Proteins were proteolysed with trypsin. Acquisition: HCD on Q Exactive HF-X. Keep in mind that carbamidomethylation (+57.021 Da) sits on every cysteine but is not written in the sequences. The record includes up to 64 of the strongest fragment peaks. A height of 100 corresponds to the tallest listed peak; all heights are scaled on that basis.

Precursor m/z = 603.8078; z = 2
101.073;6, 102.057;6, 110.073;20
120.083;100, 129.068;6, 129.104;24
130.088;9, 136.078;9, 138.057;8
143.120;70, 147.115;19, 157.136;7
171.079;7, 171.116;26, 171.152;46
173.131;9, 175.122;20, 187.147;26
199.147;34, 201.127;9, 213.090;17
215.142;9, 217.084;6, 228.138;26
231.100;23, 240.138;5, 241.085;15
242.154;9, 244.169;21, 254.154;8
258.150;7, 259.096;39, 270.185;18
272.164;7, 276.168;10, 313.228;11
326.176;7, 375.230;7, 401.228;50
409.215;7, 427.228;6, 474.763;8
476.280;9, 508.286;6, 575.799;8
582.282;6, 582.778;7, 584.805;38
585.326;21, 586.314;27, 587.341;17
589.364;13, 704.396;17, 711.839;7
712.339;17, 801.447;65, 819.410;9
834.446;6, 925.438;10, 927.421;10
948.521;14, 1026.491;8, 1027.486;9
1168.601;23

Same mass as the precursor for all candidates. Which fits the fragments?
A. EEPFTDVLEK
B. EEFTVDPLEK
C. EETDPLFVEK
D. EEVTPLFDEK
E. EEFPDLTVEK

E fits best. Looking at matched b and y ions, we get 5 for A, 6 for B, 5 for C, 5 for D and 10 for E.

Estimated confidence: 99%
Marked peaks: immonium F at 120.083 | y7 at 801.447 | y7++ at 401.228 | b2 at 259.096 | y1-H2O at 129.104 | a2 at 231.100 | y1 at 147.115 | y6 at 704.396 | b2-H2O at 241.085 | y8 at 948.521 | y5 at 589.364 | y4 at 476.280 | y1-NH3 at 130.088 | y8++ at 474.763 | y3 at 375.230 | y2-H2O at 258.150 | int. PDL at 326.176 | a1 at 102.057 | int. PDLT at 427.228